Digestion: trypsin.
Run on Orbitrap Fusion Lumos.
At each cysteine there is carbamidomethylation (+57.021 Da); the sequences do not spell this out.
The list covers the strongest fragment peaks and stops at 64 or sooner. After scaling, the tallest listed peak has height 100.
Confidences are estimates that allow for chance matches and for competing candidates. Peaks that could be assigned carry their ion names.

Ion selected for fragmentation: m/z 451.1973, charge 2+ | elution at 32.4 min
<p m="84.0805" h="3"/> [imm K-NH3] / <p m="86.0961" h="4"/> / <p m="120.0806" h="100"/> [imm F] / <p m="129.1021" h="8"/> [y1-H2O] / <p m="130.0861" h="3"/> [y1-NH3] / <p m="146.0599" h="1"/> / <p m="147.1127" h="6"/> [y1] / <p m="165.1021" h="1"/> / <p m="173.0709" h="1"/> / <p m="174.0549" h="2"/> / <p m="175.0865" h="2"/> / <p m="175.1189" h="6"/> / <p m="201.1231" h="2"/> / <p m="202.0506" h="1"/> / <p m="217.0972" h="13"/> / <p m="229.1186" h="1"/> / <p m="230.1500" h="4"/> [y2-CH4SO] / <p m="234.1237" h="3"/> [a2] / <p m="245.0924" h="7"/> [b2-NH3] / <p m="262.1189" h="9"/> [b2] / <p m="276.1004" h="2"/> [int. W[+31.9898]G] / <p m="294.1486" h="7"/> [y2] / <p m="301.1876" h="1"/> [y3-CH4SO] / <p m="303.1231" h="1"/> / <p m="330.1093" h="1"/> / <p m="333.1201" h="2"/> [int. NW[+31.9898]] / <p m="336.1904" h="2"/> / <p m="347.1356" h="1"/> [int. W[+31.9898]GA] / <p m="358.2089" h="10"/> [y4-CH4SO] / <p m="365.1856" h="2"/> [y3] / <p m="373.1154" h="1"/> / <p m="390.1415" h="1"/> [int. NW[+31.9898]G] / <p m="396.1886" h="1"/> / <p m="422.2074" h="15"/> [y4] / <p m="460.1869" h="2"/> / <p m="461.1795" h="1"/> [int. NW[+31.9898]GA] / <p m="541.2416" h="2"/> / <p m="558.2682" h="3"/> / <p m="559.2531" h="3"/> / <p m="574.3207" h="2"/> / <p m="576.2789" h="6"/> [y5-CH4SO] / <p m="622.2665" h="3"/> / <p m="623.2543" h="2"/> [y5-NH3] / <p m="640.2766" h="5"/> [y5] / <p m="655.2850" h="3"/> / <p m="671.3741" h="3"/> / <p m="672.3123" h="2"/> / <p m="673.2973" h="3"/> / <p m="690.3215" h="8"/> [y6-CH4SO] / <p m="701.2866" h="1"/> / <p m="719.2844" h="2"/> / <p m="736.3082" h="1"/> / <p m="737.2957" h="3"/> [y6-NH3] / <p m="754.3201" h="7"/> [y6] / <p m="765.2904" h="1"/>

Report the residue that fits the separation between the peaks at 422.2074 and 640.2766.
The gap comes to 218.0692. The residue that fits is tryptophan (W) with dioxidation, residue mass 218.0691.

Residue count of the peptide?
Its length is 7 residues.

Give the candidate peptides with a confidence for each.
FNW[+31.9898]GAM[+15.9949]K (strong)

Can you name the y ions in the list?
y1, y2, y3, y4, y5 and y6.

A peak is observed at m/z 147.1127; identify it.
That's y1 at m/z 147.1127, in other words the last residue (K), charge 1+.